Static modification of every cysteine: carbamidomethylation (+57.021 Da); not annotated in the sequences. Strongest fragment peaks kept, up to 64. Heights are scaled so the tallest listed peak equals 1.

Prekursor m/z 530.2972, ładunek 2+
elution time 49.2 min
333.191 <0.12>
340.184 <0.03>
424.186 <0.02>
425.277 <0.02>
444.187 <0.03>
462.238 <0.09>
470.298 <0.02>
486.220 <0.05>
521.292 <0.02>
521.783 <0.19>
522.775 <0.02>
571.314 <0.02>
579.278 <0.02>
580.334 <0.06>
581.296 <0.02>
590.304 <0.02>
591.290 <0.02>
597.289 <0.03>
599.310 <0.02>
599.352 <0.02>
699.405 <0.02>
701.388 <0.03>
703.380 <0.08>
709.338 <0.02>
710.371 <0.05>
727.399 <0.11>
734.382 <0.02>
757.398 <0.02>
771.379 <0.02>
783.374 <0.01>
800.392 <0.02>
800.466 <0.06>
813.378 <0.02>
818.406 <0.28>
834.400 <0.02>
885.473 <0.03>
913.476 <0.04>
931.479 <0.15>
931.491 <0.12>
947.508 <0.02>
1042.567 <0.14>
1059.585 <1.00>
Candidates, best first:
1) KLDIQEWK (0.99)
Modifications: none; Chemical formula: C49H78N12O14; Error: +3.6 ppm; Explained intensity: 73%; Precursor neutral mass: 1058.580 Da; Order taken from the database: none
Explained peaks:
ion	m/z
y2	333.191
b3-NH3	340.184
internal QEW	444.187
y3	462.238
b4	470.298
internal DIQE	486.220
precursor-H2O(2+)	521.292
precursor-NH3(2+)	521.783
a6	699.405
y5	703.380
b6-NH3	710.371
b6	727.399
y6-H2O	800.392
y6	818.406
b7	913.476
y7	931.491
precursor	1059.585

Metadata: Enzymatic digestion was performed using trypsin. Analysis was carried out on timsTOF HT.